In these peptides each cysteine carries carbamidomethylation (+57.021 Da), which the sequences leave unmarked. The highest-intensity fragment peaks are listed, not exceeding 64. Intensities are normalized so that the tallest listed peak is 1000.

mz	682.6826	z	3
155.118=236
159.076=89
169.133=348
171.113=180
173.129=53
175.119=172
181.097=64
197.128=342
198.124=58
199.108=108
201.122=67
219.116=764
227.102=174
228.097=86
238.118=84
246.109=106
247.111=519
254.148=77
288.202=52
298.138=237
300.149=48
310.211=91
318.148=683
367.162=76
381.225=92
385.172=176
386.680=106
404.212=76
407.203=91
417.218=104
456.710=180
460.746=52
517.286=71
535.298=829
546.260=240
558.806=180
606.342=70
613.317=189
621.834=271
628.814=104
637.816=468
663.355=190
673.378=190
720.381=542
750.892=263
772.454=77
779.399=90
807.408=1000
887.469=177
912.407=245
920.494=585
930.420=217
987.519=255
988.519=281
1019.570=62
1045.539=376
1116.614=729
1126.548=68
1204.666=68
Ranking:
* M(+15.99)VAVEPEASPVLSGGAPGPHK, high
Formula: C89H144N24O29S | Precursor mass error: +0.4 ppm | Matched intensity: 70% | Bond coverage: 13 of 20 | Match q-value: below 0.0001 | Source protein: cysteine synthase (CCNA_03740, A0A0H3CE62) | Taxon: Caulobacter vibrioides | Observed mass: 2045.026 Da | Stretches of unproven order: M1-V2, P6-S9, P17-G18, P19-K21
Fragment annotation: 807.408: y9 | 535.298: y5 | 219.116: a2 | 1116.614: y12 | 318.148: b3 | 920.494: y10 | 720.381: y8 | 247.111: b2 | 169.133: internal PV-CO | 197.128: internal PV | 750.892: y16++ | 912.407: b9-H2O | 546.260: b5 | 298.138: internal PEA | 930.420: b9 | 663.355: y7 | 171.113: internal VA | 558.806: y12++ | 385.172: internal PEAS | 227.102: internal EP | 199.108: internal EP-CO | 417.218: b4 | 381.225: y3 | 310.211: internal PVL | 159.076: internal AS | 254.148: b3-CH4SO | 404.212: y9++ | 606.342: y6 | 1126.548: b11 | 201.122: internal LS | 1019.570: y11 | 173.129: internal LS-CO | 460.746: y10++

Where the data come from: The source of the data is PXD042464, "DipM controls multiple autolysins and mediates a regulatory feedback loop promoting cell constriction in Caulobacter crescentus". Organism(s): Caulobacter vibrioides. Sample conditions: strain: NA1000 derivative; material: cells; extract: anti-FLAG co-immunoprecipitation after formaldehyde crosslinking. Digestion was done with trypsin. Instrument: Q Exactive Plus (fragmentation by HCD).